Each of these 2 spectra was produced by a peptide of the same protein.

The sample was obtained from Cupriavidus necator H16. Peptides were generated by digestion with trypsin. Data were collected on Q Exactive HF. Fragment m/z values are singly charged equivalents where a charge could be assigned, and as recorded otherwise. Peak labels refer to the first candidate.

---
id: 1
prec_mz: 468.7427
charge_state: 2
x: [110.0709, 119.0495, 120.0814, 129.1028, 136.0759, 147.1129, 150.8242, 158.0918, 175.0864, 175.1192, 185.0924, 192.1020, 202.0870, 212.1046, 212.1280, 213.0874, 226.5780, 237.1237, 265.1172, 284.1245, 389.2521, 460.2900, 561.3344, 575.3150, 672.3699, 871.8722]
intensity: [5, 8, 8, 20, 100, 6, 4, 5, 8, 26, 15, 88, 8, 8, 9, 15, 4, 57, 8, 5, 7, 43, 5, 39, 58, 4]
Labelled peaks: 136.0759 (immonium Y) | 158.0918 (y1-NH3) | 175.1192 (y1) | 185.0924 (internal PD-CO) | 213.0874 (internal PD) | 237.1237 (a2) | 265.1172 (b2) | 284.1245 (internal PDA) | 389.2521 (y3) | 460.2900 (y4) | 575.3150 (y5) | 672.3699 (y6)
Best match: YTPDATLR - 0.99

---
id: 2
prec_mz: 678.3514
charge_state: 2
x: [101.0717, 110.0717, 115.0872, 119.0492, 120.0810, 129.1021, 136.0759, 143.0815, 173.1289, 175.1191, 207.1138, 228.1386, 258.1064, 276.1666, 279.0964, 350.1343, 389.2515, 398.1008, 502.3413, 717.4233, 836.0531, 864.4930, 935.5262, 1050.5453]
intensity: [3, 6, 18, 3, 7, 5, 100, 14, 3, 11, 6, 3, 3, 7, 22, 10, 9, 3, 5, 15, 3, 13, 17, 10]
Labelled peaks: 115.0872 (a2) | 120.0810 (immonium F) | 136.0759 (immonium Y) | 143.0815 (b2) | 175.1191 (y1) | 276.1666 (y2) | 279.0964 (internal YD) | 350.1343 (internal AYD) | 389.2515 (y3) | 502.3413 (y4) | 717.4233 (y6) | 864.4930 (y7) | 935.5262 (y8) | 1050.5453 (y9)
Best match: AAYDAFNTLITR - 0.99

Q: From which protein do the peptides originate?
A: Outer membrane protein assembly factor BamD (bamD, Q0KBQ3).

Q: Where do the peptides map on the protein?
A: AAYDAFNTLITR (155-166), YTPDATLR (172-179).

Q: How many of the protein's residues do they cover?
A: Coverage 7% (20/276 residues).